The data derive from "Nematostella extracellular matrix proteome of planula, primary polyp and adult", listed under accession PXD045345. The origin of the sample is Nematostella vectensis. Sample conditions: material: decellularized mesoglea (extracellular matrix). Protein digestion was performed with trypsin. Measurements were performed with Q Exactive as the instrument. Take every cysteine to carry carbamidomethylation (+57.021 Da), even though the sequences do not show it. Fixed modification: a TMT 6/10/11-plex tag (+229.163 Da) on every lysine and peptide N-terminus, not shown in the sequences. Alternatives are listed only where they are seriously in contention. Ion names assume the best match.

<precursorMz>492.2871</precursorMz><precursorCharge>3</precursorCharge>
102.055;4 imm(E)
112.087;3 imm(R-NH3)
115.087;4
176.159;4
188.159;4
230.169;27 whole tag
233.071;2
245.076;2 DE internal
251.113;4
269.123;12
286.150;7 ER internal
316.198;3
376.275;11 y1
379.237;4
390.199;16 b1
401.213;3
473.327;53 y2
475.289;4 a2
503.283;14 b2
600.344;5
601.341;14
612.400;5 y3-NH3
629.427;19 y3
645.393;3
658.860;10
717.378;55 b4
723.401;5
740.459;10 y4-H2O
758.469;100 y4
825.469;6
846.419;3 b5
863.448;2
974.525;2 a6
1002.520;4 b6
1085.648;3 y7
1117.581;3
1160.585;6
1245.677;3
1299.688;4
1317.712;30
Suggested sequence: CLVDERPK (0.99)
Mods: only the fixed ones
Elemental formula: C58[13C]8H113N15[15N]2O18S
Calculated mass: 1473.8379 Da
Error: +1.0 ppm
Bonds covered: 6 of 7
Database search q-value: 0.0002
Precursor neutral mass: 1473.839 Da
Order taken from the database: V3-D4